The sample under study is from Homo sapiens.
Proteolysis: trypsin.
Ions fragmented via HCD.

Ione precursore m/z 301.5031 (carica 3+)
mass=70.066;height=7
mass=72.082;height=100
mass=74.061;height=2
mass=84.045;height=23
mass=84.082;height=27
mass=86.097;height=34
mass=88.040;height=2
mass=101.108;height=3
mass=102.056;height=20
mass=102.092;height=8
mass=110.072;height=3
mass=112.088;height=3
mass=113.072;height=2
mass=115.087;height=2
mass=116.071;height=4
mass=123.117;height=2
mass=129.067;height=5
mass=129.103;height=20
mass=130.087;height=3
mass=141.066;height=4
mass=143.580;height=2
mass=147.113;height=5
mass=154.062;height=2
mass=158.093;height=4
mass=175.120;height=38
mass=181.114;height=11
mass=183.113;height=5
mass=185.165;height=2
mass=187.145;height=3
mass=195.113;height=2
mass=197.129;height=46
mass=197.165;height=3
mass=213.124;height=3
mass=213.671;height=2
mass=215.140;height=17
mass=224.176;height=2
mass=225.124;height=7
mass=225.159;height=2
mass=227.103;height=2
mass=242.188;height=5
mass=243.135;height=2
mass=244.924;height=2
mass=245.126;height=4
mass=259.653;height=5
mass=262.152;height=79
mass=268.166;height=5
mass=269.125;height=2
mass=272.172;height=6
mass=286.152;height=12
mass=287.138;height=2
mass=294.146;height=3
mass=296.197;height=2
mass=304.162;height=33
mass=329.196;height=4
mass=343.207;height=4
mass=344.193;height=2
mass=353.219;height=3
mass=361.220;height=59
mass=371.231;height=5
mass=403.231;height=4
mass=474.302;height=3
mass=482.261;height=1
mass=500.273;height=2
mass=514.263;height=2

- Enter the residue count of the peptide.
  It contains 7 residues.

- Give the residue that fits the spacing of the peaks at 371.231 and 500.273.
  The match is glutamate (E): gap 129.042, residue mass 129.043.

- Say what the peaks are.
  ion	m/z
V immonium	72.082
y(1)	175.120
L/I immonium	86.097
y(2)	304.162
K-NH3 immonium	84.082
E-H2O immonium	84.045
E immonium	102.056
y(2)-H2O	286.152
b(3)	371.231
b(2)	242.188
y(1)-NH3	158.093
y(3)	403.231
b(3)-H2O	353.219
a(1)	101.108
R-NH3 immonium	112.088
b(4)	500.273
y(2)-NH3	287.138
b(2)-H2O	224.176
y(4)-H2O	514.263
b(2)-NH3	225.159
y(2)-H2O++	143.580
b(4)-H2O	482.261

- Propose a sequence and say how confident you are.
  KLEEVER
Certainty: very high, 99%
Also possible: none found

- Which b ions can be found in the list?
  b2, b3 and b4.

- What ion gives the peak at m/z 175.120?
  At m/z 175.120 the ion is y(1), which denotes the last residue (R), charge 1+.

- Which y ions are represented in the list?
  y1, y2 and y3.